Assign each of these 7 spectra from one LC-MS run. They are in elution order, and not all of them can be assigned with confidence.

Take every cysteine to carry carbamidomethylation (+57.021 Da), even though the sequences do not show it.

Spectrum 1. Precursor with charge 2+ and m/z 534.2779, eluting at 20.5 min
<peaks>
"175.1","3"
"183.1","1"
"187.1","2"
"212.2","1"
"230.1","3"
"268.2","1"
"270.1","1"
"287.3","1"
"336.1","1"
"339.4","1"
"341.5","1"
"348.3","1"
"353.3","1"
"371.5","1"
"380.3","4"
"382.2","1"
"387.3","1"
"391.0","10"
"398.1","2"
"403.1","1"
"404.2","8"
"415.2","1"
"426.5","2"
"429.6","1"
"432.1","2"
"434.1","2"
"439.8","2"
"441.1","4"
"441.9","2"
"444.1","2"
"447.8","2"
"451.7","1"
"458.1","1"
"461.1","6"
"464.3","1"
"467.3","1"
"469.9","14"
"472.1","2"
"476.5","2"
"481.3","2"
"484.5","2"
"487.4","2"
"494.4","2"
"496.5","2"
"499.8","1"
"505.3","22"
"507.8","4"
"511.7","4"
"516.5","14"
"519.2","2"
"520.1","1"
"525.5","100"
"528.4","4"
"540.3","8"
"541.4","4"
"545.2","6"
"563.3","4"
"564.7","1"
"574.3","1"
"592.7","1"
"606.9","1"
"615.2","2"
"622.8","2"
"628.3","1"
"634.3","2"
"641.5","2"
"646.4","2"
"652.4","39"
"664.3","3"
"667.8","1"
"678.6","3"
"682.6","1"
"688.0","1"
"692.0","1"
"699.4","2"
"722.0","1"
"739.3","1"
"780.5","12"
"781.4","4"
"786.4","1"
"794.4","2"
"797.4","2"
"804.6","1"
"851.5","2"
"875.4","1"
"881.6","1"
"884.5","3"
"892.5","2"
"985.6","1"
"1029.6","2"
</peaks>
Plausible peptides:
1. EGTKFTGTAR | secure, 98%
Calculated monoisotopic mass: 1066.5407 Da
Neutral mass: 1066.541 Da
Ions assigned: 175.1: y1, 391.0: y7 2+, 398.1: b4-H2O, 404.2: y4, 469.9: y9 2+, 505.3: y5, 525.5: prec-H2O 2+, 545.2: b5-H2O, 563.3: b5, 634.3: y6-H2O, 652.4: y6, 664.3: b6, 780.5: y7, 781.4: y7 M+1

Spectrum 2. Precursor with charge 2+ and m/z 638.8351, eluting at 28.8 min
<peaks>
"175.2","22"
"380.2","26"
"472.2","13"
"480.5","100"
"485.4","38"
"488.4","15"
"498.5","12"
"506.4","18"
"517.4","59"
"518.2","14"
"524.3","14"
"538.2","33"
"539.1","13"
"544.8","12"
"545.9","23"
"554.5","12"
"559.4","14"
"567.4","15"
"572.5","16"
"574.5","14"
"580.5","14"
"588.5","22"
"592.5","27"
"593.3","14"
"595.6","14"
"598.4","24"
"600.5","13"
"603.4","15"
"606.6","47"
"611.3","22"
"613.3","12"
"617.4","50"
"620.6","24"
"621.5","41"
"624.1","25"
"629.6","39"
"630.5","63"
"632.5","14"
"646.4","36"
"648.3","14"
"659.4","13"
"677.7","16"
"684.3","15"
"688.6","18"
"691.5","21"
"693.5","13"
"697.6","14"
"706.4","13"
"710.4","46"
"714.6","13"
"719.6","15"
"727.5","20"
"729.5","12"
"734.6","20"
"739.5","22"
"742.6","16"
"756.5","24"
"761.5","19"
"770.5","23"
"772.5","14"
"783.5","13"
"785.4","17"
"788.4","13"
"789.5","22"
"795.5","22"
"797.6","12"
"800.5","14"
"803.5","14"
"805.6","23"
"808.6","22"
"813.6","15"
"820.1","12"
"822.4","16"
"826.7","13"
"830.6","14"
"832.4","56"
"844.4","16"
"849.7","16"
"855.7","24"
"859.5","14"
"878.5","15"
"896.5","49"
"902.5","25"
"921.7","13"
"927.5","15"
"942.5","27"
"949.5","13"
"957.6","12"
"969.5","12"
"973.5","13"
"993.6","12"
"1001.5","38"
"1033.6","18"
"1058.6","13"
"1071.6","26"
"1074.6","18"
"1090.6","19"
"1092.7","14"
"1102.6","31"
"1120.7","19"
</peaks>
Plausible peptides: unassigned
Neutral mass: 1275.656 Da

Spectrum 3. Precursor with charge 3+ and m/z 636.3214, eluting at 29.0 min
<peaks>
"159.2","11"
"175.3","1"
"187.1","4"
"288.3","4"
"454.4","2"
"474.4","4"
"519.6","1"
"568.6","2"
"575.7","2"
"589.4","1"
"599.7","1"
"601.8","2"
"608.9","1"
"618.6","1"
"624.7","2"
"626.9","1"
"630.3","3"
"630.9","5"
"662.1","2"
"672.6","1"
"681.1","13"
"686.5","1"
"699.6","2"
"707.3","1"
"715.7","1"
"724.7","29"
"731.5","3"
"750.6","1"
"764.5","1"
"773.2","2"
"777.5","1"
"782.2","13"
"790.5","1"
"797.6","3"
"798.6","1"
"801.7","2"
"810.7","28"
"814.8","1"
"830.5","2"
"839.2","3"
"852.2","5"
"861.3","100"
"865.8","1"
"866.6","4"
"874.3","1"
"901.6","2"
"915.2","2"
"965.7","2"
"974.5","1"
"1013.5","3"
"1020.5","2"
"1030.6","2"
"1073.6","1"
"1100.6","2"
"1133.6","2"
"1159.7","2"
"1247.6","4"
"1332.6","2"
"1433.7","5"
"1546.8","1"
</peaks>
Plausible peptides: no confident match
Neutral mass: 1905.942 Da

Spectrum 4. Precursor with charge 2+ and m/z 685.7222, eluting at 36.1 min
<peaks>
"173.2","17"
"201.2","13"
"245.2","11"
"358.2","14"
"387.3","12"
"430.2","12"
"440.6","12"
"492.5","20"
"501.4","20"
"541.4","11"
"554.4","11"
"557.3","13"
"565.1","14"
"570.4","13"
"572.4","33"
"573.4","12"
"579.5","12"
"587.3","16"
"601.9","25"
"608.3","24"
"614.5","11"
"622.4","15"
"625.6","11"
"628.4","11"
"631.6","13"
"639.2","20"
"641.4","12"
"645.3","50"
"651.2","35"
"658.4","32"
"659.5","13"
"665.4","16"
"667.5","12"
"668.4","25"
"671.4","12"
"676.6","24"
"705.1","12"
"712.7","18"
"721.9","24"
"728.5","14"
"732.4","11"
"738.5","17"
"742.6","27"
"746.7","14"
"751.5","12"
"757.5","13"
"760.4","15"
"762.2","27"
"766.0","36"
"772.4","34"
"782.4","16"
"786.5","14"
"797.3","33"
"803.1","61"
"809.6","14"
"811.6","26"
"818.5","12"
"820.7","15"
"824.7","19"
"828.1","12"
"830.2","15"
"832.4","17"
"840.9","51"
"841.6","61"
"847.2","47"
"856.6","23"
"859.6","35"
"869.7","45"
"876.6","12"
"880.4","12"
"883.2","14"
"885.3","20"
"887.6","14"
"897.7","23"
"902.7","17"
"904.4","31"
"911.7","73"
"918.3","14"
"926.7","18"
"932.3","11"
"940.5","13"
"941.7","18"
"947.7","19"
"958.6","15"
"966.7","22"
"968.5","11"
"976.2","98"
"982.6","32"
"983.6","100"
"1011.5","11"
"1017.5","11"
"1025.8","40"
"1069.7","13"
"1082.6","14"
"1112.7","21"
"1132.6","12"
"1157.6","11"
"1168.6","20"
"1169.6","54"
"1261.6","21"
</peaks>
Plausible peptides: not identified
Neutral mass: 1369.430 Da

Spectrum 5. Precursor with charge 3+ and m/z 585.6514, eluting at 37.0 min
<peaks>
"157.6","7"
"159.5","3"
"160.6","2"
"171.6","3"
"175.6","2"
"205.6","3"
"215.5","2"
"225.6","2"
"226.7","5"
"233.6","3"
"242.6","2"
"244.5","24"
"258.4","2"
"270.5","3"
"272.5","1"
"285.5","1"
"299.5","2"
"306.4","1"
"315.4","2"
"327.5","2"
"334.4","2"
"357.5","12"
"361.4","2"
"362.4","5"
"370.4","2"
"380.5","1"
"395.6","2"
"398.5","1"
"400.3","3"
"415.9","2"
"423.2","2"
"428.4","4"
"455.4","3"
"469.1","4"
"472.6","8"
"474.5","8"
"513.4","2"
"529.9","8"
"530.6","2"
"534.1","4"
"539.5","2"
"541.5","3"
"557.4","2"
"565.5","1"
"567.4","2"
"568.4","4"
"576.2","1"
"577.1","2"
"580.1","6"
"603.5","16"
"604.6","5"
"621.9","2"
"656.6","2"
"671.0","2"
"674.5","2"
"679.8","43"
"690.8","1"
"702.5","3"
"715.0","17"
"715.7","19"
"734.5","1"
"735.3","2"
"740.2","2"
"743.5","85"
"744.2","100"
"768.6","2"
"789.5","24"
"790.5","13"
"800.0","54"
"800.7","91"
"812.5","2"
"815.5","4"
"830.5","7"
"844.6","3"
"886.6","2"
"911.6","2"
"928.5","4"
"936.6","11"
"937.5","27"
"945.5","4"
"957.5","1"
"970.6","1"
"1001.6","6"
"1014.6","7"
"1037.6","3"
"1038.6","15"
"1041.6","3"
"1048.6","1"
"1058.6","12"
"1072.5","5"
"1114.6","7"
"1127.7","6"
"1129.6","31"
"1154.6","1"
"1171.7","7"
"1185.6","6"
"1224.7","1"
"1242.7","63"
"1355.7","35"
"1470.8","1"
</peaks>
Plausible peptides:
1. GVLGAWILDRSDDLPK | secure, 99%
Calculated monoisotopic mass: 1753.9363 Da
Neutral mass: 1753.932 Da
Ions assigned: 244.5: y2, 270.5: b3, 357.5: y3, 370.4: a5, 455.4: y4-NH3, 472.6: y4, 529.9: y9 2+, 541.5: b10 2+, 679.8: y11 2+, 715.0: y12 2+, 743.5: y13 2+, 800.0: y14 2+, 830.5: y7, 928.5: y8-NH3, 945.5: y8, 1058.6: y9, 1171.7: y10

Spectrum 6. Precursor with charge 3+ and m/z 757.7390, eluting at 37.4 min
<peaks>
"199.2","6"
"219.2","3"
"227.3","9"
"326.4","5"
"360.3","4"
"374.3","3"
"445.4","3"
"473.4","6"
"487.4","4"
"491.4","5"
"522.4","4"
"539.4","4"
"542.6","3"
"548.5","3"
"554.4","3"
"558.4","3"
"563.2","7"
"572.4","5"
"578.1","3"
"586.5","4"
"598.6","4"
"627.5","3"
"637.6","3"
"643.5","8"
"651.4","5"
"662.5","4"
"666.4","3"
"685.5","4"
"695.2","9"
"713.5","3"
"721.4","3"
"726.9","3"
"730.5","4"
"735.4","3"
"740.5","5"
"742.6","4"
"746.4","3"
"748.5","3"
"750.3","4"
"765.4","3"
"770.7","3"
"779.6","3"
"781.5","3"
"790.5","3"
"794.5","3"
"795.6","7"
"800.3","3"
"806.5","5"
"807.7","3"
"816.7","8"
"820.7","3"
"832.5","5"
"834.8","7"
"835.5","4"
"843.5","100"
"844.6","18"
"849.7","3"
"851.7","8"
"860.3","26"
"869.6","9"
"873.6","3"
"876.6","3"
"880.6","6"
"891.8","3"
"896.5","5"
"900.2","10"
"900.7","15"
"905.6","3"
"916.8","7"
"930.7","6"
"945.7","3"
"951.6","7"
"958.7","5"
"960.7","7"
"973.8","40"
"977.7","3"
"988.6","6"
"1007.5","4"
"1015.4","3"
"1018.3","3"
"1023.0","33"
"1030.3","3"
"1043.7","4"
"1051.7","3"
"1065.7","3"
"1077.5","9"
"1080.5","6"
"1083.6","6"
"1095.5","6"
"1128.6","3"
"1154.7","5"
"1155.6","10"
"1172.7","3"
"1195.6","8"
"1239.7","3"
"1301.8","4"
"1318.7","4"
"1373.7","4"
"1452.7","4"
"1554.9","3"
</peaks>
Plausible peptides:
1. LLVFLPPERTEAVAEDWASK | secure, 98%
Calculated monoisotopic mass: 2270.1947 Da
Neutral mass: 2270.195 Da
Ions assigned: 199.2: a2, 227.3: b2, 326.4: b3, 473.4: b4, 586.5: b5, 735.4: y6, 746.4: y13 2+, 806.5: y7, 843.5: y15 2+, 900.2: y16 2+, 973.8: y17 2+, 1023.0: y18 2+, 1065.7: b9

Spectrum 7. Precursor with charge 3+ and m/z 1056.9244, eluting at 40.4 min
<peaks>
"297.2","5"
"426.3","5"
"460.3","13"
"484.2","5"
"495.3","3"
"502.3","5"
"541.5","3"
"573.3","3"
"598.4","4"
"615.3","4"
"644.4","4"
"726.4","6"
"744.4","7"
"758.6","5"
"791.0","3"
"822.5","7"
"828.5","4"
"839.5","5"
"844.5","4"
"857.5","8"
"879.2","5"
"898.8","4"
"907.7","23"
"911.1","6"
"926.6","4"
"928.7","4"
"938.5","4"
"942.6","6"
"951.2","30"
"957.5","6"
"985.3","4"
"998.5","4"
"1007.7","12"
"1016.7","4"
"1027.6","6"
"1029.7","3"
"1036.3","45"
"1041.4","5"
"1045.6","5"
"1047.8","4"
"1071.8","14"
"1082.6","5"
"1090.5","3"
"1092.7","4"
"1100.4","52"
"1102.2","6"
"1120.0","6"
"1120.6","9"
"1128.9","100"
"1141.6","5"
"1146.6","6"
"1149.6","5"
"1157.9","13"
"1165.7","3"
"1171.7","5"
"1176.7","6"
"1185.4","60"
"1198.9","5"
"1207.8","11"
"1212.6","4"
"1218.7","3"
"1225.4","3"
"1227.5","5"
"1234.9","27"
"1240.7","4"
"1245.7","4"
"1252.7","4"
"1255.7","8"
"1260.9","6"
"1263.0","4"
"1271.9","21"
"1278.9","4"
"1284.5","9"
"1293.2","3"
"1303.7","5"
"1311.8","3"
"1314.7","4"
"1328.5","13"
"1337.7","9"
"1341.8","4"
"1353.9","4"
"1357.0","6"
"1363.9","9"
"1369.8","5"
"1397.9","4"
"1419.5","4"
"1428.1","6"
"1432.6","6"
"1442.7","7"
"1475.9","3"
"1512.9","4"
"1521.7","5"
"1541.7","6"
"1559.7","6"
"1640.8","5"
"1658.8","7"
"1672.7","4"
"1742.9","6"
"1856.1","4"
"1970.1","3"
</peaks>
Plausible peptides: no reliable match
Neutral mass: 3167.751 Da

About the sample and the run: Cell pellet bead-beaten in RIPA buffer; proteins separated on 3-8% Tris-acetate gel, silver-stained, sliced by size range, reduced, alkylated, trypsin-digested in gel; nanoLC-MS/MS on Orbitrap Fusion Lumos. Experimental condition: run type: fraction series; organism: Candidatus Nanohaloarchaeum antarcticus with Halorubrum lacusprofundi (enrichment co-culture); material: cells (whole cell protein extract); extract: SDS-PAGE gel slice, in-gel trypsin digest; fraction: gel slice 52-95 kDa. The proteins underwent trypsin digestion. Instrument = Orbitrap Fusion Lumos. Fragments were measured at unit resolution, so match them within 0.5 m/z.